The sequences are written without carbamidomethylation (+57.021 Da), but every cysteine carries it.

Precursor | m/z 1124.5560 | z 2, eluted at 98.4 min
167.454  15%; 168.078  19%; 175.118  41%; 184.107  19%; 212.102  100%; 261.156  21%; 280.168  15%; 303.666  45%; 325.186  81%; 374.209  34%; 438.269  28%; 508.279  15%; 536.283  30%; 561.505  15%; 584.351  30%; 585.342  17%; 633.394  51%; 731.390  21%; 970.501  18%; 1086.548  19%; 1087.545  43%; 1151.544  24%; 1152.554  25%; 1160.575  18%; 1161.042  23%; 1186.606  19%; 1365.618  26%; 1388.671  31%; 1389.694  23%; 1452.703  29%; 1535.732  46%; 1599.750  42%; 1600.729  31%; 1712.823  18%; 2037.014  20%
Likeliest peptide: PNPNLLFSDVYQEM(ox)PAQLR
Posterior probability: 99%
Competing matches: n/a
PTMs: oxidation on M14
Cleavages seen: 10 of 18
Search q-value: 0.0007
Protein's organism: Homo sapiens
Observed mass: 2247.097 Da
Order taken from the database: P1-N2, N4-L5, S8-V10, Y11-Q12, P15-L18
Ion assignments: {"212.10": "b(2)", "325.19": "int. PNL", "1599.75": "y(13)", "175.12": "y(1)", "1388.67": "b(12)", "536.28": "b(5)", "584.35": "y(5)", "1452.70": "y(12)", "438.27": "int. PNLL", "1152.55": "y(9) isotope", "1151.54": "y(9)", "731.39": "y(6)", "2037.01": "y(17)", "184.11": "a(2)", "1712.82": "y(14)", "970.50": "y(16)++", "585.34": "int. PNLLF"}

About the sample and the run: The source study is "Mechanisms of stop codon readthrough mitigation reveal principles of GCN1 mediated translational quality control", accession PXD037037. Species listed for the study: Caenorhabditis elegans and Homo sapiens. Proteolytic enzyme: trypsin. Spectra were acquired by HCD fragmentation; the instrument was Q Exactive HF.